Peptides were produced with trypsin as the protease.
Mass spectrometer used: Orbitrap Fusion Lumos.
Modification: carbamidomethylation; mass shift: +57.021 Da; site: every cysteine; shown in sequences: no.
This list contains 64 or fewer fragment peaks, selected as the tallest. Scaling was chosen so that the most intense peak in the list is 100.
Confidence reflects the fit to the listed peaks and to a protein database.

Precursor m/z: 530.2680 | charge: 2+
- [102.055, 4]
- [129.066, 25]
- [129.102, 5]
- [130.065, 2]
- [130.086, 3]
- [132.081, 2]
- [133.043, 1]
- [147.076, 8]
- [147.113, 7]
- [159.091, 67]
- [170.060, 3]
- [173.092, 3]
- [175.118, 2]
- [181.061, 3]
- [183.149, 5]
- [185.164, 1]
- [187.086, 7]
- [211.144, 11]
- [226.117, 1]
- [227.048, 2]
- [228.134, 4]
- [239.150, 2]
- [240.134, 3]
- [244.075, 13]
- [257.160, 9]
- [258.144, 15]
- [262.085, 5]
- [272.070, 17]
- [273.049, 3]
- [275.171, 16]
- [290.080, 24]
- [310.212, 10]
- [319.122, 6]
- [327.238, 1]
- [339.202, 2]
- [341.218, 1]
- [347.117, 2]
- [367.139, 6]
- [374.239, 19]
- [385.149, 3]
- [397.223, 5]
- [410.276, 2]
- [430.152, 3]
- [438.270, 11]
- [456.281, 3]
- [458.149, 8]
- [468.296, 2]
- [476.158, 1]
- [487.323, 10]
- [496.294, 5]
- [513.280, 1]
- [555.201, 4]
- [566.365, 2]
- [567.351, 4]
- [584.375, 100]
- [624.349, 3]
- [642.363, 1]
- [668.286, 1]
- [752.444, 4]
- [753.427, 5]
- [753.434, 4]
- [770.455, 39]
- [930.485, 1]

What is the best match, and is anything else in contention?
{"ECWPLVQK": "firm"}

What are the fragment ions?
y1 147.113, y2 275.171, y3 374.239, y4 487.323, y5 584.375, y6 770.455, y7 930.485, b2 290.080, b3 476.158, y1-H2O 129.102, y1-NH3 130.086, y2-H2O 257.160, y2-NH3 258.144, y5-NH3 567.351, y6-NH3 753.427, b2-H2O 272.070, b3-H2O 458.149, b4-H2O 555.201, b5-H2O 668.286, a1 102.055, a2 262.085, int(PL-CO) 183.149, int(PL) 211.144, int(VQ) 228.134, int(PLV) 310.212, int(CW-CO) 319.122, int(LVQ) 341.218, int(CW) 347.117, int(WPL) 397.223, int(PLVQ) 438.270, int(WPLV) 496.294, imm C(cam) 133.043, imm W 159.091

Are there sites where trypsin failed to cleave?
None present.